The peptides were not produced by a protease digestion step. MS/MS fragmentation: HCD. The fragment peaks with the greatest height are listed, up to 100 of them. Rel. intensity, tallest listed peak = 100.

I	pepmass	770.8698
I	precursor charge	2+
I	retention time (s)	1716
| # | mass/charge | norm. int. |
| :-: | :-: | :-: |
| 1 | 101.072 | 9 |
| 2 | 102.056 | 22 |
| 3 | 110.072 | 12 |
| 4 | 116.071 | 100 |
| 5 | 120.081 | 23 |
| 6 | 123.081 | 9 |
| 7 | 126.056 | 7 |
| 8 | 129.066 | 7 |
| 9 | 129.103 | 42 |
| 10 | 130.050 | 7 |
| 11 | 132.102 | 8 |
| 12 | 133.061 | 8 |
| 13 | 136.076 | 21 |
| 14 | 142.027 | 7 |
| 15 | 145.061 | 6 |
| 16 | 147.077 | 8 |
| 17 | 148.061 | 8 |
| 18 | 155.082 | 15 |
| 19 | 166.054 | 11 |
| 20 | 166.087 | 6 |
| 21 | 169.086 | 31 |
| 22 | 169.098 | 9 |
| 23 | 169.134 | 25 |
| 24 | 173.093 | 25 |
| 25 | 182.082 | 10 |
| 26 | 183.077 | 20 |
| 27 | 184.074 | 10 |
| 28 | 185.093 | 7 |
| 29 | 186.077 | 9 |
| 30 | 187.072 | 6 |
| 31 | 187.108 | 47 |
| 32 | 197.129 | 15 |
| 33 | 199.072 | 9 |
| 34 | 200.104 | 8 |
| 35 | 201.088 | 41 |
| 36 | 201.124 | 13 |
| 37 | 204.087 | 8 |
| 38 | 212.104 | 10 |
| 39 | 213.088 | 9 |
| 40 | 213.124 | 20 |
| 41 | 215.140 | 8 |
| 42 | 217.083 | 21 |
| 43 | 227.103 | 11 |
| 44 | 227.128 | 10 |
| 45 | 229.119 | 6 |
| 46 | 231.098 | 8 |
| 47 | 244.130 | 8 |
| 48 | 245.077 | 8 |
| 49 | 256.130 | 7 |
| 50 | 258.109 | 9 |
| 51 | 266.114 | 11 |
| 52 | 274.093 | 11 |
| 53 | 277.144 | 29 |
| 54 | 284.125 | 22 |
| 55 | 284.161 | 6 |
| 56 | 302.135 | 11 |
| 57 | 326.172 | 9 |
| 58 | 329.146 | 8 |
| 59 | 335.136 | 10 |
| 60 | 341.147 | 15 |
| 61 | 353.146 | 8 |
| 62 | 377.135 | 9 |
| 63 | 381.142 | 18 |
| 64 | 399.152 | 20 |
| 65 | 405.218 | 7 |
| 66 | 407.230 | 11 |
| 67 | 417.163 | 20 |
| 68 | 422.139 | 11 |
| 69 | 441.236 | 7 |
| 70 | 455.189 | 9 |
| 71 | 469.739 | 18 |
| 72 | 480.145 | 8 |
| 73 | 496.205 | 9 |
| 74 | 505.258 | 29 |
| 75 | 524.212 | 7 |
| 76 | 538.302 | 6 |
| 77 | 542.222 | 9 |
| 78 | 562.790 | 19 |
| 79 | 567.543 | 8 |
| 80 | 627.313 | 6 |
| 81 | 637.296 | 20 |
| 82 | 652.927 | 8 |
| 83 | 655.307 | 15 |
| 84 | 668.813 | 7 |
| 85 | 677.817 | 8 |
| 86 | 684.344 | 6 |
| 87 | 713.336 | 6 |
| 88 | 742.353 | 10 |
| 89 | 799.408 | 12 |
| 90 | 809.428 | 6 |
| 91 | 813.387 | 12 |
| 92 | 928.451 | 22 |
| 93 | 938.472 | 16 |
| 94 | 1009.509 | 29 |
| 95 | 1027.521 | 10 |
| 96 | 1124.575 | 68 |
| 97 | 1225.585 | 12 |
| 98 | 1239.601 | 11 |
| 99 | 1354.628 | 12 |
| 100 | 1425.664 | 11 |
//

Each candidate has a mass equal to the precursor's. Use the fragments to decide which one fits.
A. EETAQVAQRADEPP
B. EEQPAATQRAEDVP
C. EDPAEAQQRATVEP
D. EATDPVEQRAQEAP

Select D (EATDPVEQRAQEAP).

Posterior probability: 0.99
Peak labels: imm Q (101.072), a1 (102.056), y1 (116.071), y2-18 (169.098), internal-PV-28 (169.134), a2 (173.093), b2-18 (183.077), internal-DP-28 (185.093), y2 (187.108), internal-PV (197.129), internal-TD-18 (199.072), internal-AQ (200.104), b2 (201.088), internal-VE-28 (201.124), internal-DP (213.088), internal-TD (217.083), internal-VE (229.119), internal-EQ (258.109), b3-18 (284.125), b3 (302.135), internal-PVE (326.172), internal-AQE (329.146), b4-18 (399.152), b4 (417.163), b5-18 (496.205), y9-18^2 (505.258), y10^2 (562.790), b12-18^2 (668.813), b12^2 (677.817), b13^2 (713.336), y7 (799.408), y8 (928.451), y9-18 (1009.509), y9 (1027.521), y10 (1124.575), b11 (1225.585), y11 (1239.601), b12 (1354.628), b13 (1425.664)